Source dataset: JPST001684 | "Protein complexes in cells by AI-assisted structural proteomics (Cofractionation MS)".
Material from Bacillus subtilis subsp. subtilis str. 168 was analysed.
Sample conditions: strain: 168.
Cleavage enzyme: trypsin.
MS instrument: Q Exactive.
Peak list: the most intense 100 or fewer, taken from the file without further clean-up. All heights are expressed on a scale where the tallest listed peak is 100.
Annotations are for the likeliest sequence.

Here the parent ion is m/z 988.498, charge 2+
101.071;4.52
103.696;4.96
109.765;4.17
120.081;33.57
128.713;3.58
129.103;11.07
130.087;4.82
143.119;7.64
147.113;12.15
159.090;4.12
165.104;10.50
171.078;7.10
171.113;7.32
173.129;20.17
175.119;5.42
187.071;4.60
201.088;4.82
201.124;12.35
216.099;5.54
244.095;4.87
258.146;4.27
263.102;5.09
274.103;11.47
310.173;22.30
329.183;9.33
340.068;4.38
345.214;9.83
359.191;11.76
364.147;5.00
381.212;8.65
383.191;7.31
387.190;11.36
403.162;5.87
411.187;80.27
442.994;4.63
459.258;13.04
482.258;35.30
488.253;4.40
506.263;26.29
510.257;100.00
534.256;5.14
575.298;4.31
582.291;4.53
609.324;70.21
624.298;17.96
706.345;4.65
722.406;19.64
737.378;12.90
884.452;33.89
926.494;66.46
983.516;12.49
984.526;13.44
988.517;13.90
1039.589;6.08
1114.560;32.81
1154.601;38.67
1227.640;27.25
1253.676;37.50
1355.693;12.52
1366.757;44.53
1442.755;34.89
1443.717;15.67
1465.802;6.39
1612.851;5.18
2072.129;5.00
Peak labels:
* 147.113 = y1
* 310.173 = y2
* 381.212 = y3
* 510.257 = y4
* 624.298 = y5
* 737.378 = y6
* 884.452 = y7
* 983.516 = y8
* 1114.560 = y9
* 1227.640 = y10
* 1355.693 = y11
* 1612.851 = y14
* 263.102 = b2
* 364.147 = b3
* 534.256 = b5
* 129.103 = y1-H2O
* 130.087 = y1-NH3
* 403.162 = b4-H2O
* 506.263 = a5
* 258.146 = int(GIS)
* 274.103 = int(N[+0.9840]TG)
* 329.183 = int(ISQ)
* 359.191 = int(TGIS)
* 387.190 = int(N[+0.9840]TGI)
* 101.071 = Q immonium
* 120.081 = F immonium
* 984.526 = y8 13C
Candidate sequences:
  FN[+0.9840]TGISQLMVFINEAYK, probability 0.98
Modifications: deamidation on N2
Chemical formula: C91H138N20O27S
Monoisotopic mass: 1974.9761 Da
Matched intensity: 42%
Precursor neutral mass: 1974.981 Da
Order not shown by the fragments: F1-N2, G4-I5